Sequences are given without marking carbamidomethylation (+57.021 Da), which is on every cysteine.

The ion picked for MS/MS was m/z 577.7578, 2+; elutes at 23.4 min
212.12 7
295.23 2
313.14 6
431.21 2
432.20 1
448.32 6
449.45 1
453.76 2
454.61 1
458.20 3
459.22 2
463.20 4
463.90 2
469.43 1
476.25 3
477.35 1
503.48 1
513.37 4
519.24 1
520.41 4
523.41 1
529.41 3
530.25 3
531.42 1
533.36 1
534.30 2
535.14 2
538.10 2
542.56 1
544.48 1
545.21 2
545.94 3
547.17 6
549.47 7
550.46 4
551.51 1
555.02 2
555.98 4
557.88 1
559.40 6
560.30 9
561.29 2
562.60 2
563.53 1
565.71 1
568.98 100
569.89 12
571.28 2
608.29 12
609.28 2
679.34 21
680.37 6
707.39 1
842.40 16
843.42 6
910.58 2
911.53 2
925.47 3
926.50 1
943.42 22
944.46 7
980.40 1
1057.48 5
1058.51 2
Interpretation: PNTYACCLR
Confidence: 0.99
Error: +0.2 ppm
Backbone bonds with an ion: 6 of 8
Peptide ends: one end was not made by the enzyme
Identified fragments:
b2 212.12
b3 313.14
y3-NH3 431.21
y3 448.32
y3 M+1 449.45
b4-H2O 458.20
b4 476.25
b4 M+1 477.35
b5 547.17
parent-H2O^2 568.98
y4 608.29
y4 M+1 609.28
y5 679.34
y5 M+1 680.37
y6 842.40
y6 M+1 843.42
y7-H2O 925.47
y7 943.42
y7 M+1 944.46
y8 1057.48
y8 M+1 1058.51

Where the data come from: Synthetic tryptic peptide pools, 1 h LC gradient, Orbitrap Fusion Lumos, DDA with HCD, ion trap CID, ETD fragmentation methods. Conditions of this sample: run type: standard; material: synthetic tryptic peptide pool. The peptide ions were fragmented by CID. Fragment m/z values are accurate only to about 0.5. Sample: chemically synthesised peptides.